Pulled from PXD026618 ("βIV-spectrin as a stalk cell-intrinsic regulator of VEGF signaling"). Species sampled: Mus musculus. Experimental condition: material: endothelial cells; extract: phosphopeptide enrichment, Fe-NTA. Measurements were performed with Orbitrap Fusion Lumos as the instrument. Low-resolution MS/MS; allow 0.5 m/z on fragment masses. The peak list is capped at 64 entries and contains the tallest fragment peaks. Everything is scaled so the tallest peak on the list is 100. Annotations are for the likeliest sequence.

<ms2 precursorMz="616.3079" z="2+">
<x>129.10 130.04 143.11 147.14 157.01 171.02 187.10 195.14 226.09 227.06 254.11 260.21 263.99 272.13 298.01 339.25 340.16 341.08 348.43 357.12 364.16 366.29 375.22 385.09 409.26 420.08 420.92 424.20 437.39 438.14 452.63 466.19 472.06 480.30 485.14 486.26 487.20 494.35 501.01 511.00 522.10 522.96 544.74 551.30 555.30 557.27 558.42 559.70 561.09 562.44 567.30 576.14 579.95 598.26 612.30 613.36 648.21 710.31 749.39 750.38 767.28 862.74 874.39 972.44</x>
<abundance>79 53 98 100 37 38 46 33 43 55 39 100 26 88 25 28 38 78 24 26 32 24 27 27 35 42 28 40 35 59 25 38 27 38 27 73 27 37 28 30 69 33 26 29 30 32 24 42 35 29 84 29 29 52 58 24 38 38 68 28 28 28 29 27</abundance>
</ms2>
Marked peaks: 147.14 = y1+ +K; 260.21 = y2+ +L; 486.26 = y4+ +PE; 710.31 = y6+ +GS[Phospho]; 424.20 = y7++ +H; 559.70 = y10++ +GTL; 171.02 = b2+ +IG; 272.13 = b3+ +T; 385.09 = b4+ +L; 972.44 = b9+; 129.10 = y1-H2O+; 555.30 = y5-H3PO4+; 612.30 = y6-H3PO4+; 749.39 = y7-H3PO4+; 375.22 = y7-H3PO4++; 511.00 = y10-H3PO4++; 254.11 = b3-H2O+; 874.39 = b9-H3PO4+; 494.35 = b10-H3PO4++; 143.11 = a2+; 567.30 = parent-H3PO4++; 487.20 = y4+ isotope; 613.36 = y6-H3PO4+ isotope; 750.38 = y7-H3PO4+ isotope
Match: IGTLHGS[Phospho]PELK
Confidence: 0.99
Other possibilities: none found
Molecular formula: C51H87N14O19P
Precursor mass error: +0.2 ppm
Explained intensity: 46%
Backbone bonds with an ion: 8 of 10
From protein: BLOC-2 complex member HPS5 (Hps5, P59438)
Neutral mass: 1230.601 Da
Order not fixed by the main ion series: G6-S7, P8-E9